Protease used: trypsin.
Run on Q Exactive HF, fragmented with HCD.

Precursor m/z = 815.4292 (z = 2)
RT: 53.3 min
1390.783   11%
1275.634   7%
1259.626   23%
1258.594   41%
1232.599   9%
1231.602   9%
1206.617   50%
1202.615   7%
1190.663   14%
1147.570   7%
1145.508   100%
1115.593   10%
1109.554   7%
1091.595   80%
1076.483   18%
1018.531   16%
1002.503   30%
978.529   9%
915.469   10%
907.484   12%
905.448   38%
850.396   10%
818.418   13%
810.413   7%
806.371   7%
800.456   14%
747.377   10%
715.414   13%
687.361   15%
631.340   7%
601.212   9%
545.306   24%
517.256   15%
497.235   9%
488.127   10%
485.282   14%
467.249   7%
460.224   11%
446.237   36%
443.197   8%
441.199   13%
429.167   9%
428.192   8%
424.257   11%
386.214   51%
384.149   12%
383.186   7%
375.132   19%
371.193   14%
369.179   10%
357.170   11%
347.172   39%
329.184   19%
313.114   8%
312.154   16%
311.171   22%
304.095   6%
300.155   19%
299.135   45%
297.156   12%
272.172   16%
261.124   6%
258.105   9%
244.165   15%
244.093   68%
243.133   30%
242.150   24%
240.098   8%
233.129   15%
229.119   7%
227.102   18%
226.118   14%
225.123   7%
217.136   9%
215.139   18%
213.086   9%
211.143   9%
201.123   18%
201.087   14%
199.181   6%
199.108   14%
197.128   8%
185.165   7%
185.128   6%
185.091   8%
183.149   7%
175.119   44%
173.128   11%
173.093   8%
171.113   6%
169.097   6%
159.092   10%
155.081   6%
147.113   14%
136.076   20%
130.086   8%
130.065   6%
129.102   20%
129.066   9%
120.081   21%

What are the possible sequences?
ADIAGSISDLGLMPGGR
Confidence: 0.90
Runners-up: none in contention

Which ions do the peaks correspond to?
y1 (175.119) | b3 (300.155) | b4 (371.193) | y4 (386.214) | b6-H2O (497.235) | y5 (517.256) | y7 (687.361) | y9 (915.469) | y10 (1002.503) | y11 (1115.593) | y12 (1202.615)